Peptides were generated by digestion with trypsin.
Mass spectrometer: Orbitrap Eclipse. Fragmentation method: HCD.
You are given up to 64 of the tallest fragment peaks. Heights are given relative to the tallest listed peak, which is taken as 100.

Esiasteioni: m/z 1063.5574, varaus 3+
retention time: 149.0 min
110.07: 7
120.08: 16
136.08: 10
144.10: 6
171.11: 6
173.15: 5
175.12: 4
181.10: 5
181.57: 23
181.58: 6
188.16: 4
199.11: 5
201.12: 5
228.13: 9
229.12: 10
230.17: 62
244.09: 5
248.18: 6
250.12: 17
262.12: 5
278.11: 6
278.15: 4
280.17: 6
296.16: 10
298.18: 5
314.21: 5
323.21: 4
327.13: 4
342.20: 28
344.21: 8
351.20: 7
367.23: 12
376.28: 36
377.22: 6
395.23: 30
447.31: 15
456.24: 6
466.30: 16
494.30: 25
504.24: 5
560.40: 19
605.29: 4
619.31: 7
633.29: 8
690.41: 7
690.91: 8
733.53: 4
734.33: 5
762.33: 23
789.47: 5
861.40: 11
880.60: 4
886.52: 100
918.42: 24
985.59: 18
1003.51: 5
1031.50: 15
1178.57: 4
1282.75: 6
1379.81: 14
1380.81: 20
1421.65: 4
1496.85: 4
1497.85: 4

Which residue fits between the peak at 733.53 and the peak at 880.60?
The gap equals 147.07 and corresponds to phenylalanine (F), which has a residue mass of 147.07.

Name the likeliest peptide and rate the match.
[TMT6plex]-NC[Carbamidomethyl]EEVGLFNELASPFENEFK[TMT6plex]K[TMT6plex] 0.99

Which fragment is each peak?
- y1 +K[TMT6plex], 376.28
- y2 +K[TMT6plex], 733.53
- y3 +F, 880.60
- y8, 1496.85
- b1 +[TMT6plex]-N, 344.21
- b2 +C[Carbamidomethyl], 504.24
- b3 +E, 633.29
- b4 +E, 762.33
- b5 +V, 861.40
- b6 +G, 918.42
- b7 +L, 1031.50
- b8 +F, 1178.57
- b10 +NE, 1421.65
- a3, 605.29
- a4, 734.33
- a7, 1003.51
- F immonium, 120.08
- tag ion, 230.17
- y8 isotope, 1497.85

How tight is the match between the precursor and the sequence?
Expected m/z 1063.5562; deviation +1.1 ppm.

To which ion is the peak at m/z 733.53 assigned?
Ion y2 is the peak at m/z 733.53: the last 2 residues (KK), charge 1+.